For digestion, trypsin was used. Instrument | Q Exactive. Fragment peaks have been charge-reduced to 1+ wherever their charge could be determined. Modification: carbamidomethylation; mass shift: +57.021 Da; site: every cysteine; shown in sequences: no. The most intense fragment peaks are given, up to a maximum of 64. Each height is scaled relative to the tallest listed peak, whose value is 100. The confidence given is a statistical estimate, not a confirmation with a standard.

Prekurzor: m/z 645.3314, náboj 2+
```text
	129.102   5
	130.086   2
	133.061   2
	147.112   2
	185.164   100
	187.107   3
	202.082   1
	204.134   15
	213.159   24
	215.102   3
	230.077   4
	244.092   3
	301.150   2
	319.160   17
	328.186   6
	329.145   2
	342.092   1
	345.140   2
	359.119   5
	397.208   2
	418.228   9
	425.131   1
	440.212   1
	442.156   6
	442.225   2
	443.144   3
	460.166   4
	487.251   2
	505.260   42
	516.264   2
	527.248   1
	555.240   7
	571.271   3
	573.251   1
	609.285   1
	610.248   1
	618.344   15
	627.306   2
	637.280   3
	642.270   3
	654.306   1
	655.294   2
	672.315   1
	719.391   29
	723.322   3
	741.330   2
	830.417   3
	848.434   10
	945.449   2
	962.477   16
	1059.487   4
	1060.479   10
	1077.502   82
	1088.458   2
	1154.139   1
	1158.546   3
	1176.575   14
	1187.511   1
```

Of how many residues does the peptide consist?
Length: 12 residues.

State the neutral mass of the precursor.
Neutral mass = 2 × (m/z − 1.00728) = 1288.648 Da.

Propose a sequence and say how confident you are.
#1 IVDNETISVDGK (almost certain)

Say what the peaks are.
y1: 147.112
y2: 204.134
y3: 319.160
y4: 418.228
y5: 505.260
y6: 618.344
y7: 719.391
y8: 848.434
y9: 962.477
y10: 1077.502
y11: 1176.575
b2: 213.159
b3: 328.186
b4: 442.225
b5: 571.271
b6: 672.315
y1-H2O: 129.102
y1-NH3: 130.086
y2-NH3: 187.107
y3-H2O: 301.150
y5-H2O: 487.251
y8-H2O: 830.417
y9-NH3: 945.449
y10-H2O: 1059.487
y10-NH3: 1060.479
b6-H2O: 654.306
b6-NH3: 655.294
a2: 185.164
int. DN-CO: 202.082
int. VD: 215.102
int. DN: 230.077
int. NE: 244.092
int. VDN: 329.145
int. NET: 345.140
int. DNE: 359.119
int. DNET: 460.166

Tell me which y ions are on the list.
y1, y2, y3, y4, y5, y6, y7, y8, y9, y10 and y11.